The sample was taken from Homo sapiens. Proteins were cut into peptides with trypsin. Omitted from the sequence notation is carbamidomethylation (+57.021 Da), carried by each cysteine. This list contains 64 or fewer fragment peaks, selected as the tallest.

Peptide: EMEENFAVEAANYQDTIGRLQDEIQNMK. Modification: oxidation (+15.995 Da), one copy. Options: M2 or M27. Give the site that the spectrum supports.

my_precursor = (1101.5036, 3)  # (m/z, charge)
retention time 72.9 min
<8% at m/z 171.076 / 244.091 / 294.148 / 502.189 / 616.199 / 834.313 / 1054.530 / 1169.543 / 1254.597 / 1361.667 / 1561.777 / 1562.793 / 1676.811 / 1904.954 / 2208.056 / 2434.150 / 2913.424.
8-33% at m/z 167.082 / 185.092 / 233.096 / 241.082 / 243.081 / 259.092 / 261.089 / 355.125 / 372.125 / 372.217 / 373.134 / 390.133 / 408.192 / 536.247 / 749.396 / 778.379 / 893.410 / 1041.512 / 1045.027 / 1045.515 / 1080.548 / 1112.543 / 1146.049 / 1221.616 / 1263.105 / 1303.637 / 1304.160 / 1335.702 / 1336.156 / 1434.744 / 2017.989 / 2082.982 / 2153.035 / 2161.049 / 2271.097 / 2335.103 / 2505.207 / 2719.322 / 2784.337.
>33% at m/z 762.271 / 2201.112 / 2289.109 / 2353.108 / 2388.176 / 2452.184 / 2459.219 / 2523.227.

With the modification on M27 there is a fit to y(20) at 2353.108, y(21) at 2452.184 and y(22) at 2523.227; with it on M2 there is not. M27 bears the modification, and the peptide is EMEENFAVEAANYQDTIGRLQDEIQNM[+15.9949]K.

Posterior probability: 0.99
Explained peaks: 233.096 [a(2)], 241.082 [int(EE-H2O)], 243.081 [b(2)-H2O], 244.091 [int(EN)], 259.092 [int(EE)], 261.089 [b(2)], 294.148 [y(2)], 355.125 [int(EEN-H2O)], 372.125 [b(3)-H2O], 373.134 [int(EEN)], 390.133 [b(3)], 408.192 [y(3)], 536.247 [y(4)], 616.199 [b(5)-NH3], 762.271 [b(6)-H2O], 778.379 [y(6)], 834.313 [b(7)-NH3], 893.410 [y(7)], 1041.512 [y(17)++], 1080.548 [y(19)-CH4SO++], 1112.543 [y(19)++], 1676.811 [y(14)], 2017.989 [y(17)-CH4SO], 2153.035 [y(18)], 2289.109 [y(20)-CH4SO], 2335.103 [y(20)-H2O], 2353.108 [y(20)], 2388.176 [y(21)-CH4SO], 2434.150 [y(21)-H2O], 2452.184 [y(21)], 2459.219 [y(22)-CH4SO], 2505.207 [y(22)-H2O], 2523.227 [y(22)], 2784.337 [y(24)]